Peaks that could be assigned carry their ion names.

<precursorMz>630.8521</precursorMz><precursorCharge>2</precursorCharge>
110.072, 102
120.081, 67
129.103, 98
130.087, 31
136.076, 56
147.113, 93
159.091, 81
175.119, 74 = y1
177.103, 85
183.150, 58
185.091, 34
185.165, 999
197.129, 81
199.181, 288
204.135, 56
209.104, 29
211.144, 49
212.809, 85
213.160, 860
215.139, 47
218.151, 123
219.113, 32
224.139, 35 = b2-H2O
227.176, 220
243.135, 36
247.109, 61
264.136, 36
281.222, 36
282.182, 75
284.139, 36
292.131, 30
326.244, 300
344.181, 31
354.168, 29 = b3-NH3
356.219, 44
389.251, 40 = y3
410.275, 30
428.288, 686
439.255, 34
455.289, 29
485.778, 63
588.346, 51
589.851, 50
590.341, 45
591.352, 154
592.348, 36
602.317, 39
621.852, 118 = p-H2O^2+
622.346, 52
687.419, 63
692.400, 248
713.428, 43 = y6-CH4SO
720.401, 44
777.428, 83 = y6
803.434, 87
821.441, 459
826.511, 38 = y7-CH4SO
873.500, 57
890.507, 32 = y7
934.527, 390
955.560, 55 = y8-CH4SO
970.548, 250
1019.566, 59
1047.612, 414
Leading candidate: QLEIM[Oxidation]QILTR
Estimated confidence: strong
Modifications: oxidation on M5
Calculated mass: 1259.6908 Da
Precursor error: -0.9 ppm
Matched intensity: 7%
Bonds covered: 4 of 9
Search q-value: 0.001
Source protein: Caspase-7 isoform X1 (casp7, A0AC58GVI2)
Looks chimeric with: VILLETYPIAK (2+, m/z 630.38): y1 = 147.11 | b2 = 213.16 | y2 = 218.15 | b3 = 326.24 | y4 = 428.29 | y5 = 591.35 | y6 = 692.40 | y7 = 821.44 | y8 = 934.53 | y9 = 1047.61

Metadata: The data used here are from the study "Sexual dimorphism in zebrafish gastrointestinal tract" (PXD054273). The sample under study is from Danio rerio. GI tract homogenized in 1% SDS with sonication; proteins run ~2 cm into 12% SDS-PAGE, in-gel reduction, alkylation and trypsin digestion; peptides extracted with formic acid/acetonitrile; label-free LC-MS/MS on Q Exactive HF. Recorded for this sample: material: gastrointestinal tract. Proteolysis was carried out with trypsin. Fragmentation was carried out by HCD, with Q Exactive HF as the instrument.